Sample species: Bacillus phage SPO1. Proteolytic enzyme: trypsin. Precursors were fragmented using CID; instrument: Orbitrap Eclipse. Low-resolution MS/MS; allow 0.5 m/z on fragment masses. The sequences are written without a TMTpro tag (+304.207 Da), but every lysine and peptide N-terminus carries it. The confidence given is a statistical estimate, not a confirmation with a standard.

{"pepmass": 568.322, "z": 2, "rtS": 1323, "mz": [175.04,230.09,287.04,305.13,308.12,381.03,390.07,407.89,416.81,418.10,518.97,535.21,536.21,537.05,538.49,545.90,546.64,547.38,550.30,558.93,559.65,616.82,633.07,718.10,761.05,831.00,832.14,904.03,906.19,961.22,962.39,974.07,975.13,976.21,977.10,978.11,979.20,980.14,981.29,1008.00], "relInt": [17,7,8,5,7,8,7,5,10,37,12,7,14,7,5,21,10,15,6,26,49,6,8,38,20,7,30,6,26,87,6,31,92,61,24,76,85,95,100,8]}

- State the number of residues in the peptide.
  Residue count: 7.

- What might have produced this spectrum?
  {"LTNQAER": "98%"}

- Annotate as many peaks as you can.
  175.04 is y1+ | 616.82 is y5+ | 718.10 is y6+ | 418.10 is b1+ | 518.97 is b2+ | 633.07 is b3+ | 761.05 is b4+ | 832.14 is b5+ | 961.22 is b6+ | 287.04 is y2-NH3+ | 390.07 is a1+ | 558.93 is p-H2O++ | 962.39 is b6+ 13C

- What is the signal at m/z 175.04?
  m/z 175.04, ion y1+, the last residue (R), charge 1+.